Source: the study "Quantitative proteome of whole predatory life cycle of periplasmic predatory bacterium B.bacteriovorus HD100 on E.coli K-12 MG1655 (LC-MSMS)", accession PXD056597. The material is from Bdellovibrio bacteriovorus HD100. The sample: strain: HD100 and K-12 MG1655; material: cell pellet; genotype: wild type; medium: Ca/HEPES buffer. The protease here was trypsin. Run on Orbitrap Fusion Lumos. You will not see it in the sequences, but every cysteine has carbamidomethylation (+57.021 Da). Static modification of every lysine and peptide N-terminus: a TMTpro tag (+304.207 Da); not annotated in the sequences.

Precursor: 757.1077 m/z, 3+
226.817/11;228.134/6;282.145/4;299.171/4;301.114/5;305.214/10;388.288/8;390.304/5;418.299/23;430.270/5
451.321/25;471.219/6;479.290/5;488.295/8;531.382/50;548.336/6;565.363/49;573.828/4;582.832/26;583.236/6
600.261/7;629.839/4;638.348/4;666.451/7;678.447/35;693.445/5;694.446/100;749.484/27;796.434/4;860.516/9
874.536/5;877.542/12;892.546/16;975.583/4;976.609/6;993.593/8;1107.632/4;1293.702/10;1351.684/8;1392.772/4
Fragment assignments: y1 = 451.32; y2 = 565.36; y3 = 678.45; y4 = 749.48; y5 = 877.54; y6 = 976.61; b1 = 418.30; b2 = 531.38; b3 = 694.45; b5 = 892.55; b6 = 993.59; b7 = 1107.63; b9 = 1293.70; b10 = 1392.77; y2-NH3 = 548.34; y5-NH3 = 860.52; b5-H2O = 874.54; b6-H2O = 975.58; a1 = 390.30; a3 = 666.45; internal-VQ = 228.13; internal-VQA = 299.17; internal-NGE = 301.11; internal-PTTNG = 471.22; internal-PTTNGE = 600.26; cleaved tag = 305.21
Candidate: LIYPTTNGEVQALNK
Chance of being right: 99%
PTMs: only the fixed ones; Elemental formula: C90[13C]14H171N21[15N]4O30; Calculated mass: 2268.2975 Da; Precursor error: +1.7 ppm; Intensity explained: 81%; Observed mass: 2268.301 Da; Order not shown by the fragments: P4-T5, G8-E9